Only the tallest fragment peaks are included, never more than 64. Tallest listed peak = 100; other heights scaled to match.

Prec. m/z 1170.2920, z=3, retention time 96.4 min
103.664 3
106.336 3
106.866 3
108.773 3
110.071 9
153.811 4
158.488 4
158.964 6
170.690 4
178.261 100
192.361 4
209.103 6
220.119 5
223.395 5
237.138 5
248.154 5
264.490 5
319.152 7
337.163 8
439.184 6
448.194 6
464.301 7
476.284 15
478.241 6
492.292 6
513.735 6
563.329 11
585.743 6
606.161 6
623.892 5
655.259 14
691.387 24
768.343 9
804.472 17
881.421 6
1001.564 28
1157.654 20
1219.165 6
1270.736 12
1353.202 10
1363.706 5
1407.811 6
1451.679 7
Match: LIQHAQIPPEDSEIITNMAHLGVPIVTDSTLR
Confidence in the match: strong
Mods: none; Elemental formula: C154H254N42O49S; Mass error: +4.2 ppm; Intensity explained: 43%; Bonds covered: 8 of 31; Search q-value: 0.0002; Taxon: Mus musculus; Measured neutral mass: 3507.854 Da
Annotation: 110.071: H immonium; 337.163: internal QHA; 439.184: internal PPED; 464.301: a4; 476.284: y4; 492.292: b4; 563.329: b5; 655.259: internal PPEDSE; 691.387: b6; 804.472: b7; 1001.564: y9; 1157.654: y11; 1270.736: y12; 1353.202: y25 2+

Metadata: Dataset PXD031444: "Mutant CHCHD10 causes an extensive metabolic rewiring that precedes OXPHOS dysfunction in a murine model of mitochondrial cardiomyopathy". The sample analysed here came from Mus musculus. The proteins underwent trypsin digestion. Instrument = Orbitrap Fusion Lumos; fragmentation = HCD.